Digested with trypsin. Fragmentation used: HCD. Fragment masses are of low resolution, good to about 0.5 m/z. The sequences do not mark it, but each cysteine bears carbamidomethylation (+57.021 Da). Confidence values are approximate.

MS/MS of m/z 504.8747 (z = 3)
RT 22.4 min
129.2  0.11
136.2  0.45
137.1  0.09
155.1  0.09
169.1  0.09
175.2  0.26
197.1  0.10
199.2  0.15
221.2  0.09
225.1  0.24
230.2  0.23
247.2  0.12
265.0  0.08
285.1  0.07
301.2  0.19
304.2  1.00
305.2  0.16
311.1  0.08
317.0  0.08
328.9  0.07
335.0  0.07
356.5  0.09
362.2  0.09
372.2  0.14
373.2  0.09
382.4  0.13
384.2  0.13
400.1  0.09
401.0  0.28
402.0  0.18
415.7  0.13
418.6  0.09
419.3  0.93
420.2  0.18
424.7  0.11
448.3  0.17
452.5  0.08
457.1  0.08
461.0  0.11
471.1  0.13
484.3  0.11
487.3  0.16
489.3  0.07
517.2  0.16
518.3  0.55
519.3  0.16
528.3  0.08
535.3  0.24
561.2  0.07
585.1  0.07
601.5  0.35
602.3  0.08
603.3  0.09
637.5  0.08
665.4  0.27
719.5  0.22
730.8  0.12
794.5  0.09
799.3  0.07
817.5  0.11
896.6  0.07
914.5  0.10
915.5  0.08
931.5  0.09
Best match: YM[Oxidation]HSPSEM[Oxidation]VDER
Reliability: confident
Molecular formula: C61H93N17O24S2; Intensity explained: 47%; Source protein: Endoglucanase, putative (DR_0229, Q9RXS7); Location: 340-351; Order taken from the database: Y1-M2, P5-S6
Identified fragments: {"y2": 304.2, "y3": 419.3, "y4": 518.3, "immonium Y": 136.2, "y5": 665.4, "y1": 175.2, "b4": 535.3, "b6": 719.5, "y3 13C": 420.2, "b3": 448.3, "y4 13C": 519.3, "b4-18": 517.2, "b7^2": 424.7, "y6": 794.5, "b2": 311.1, "b8-18^2": 489.3}